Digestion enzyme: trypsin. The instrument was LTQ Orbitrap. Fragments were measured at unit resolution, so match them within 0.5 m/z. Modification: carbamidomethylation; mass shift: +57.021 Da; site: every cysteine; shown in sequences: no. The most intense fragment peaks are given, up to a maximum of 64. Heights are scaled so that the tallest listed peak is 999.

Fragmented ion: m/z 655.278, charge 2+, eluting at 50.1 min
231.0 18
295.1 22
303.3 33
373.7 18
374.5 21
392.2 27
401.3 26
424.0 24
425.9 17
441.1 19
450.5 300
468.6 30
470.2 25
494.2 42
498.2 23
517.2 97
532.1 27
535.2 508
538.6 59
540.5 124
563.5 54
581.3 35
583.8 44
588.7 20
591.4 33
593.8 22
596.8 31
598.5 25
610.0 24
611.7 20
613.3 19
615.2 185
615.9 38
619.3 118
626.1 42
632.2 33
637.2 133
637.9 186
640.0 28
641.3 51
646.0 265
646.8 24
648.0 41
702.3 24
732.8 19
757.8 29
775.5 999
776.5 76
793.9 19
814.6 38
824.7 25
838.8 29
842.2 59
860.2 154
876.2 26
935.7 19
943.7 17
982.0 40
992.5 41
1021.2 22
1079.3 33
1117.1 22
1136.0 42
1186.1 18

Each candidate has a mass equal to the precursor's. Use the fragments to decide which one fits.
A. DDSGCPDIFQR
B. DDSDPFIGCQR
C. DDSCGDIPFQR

A = DDSGCPDIFQR.

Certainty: secure
Peak labels: 303.3 is y(2), 450.5 is y(3), 517.2 is b(5)-H2O, 535.2 is b(5), 540.5 is y(9) 2+, 563.5 is y(4), 615.2 is b(6)-NH3, 632.2 is b(6), 646.0 is prec-H2O 2+, 775.5 is y(6), 776.5 is y(6) M+1, 842.2 is b(8)-H2O, 860.2 is b(8), 992.5 is y(8)